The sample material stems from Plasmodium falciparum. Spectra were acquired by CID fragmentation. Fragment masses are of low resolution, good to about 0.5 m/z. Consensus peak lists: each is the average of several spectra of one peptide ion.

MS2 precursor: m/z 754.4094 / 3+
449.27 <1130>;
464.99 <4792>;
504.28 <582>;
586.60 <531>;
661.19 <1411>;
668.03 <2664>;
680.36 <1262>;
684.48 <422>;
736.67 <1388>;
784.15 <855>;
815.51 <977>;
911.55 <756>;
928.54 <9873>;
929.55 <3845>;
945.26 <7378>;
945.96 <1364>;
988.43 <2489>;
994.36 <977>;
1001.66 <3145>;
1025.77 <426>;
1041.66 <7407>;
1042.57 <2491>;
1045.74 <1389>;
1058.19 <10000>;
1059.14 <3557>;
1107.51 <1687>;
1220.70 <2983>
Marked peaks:
- y5+, 586.60
- y8+, 928.54
- y8++, 464.99
- y9+, 1041.66
- y17++, 988.43
- b4+, 449.27
- b10+, 1107.51
- b11+, 1220.70
- b17++, 945.26
- b18++, 1001.66
- b19++, 1058.19
- y8-NH3+, 911.55
- y8+ M+1, 929.55
- y9+ M+1, 1042.57
Assignment: ATIYTESINNIINNNNVLLK, probability 0.90
Modifications: none
Theoretical neutral mass: 2260.2063 Da
Bond coverage: 9 of 19
Residues the ladder does not order: A1-I3, T5-N10, N16-V17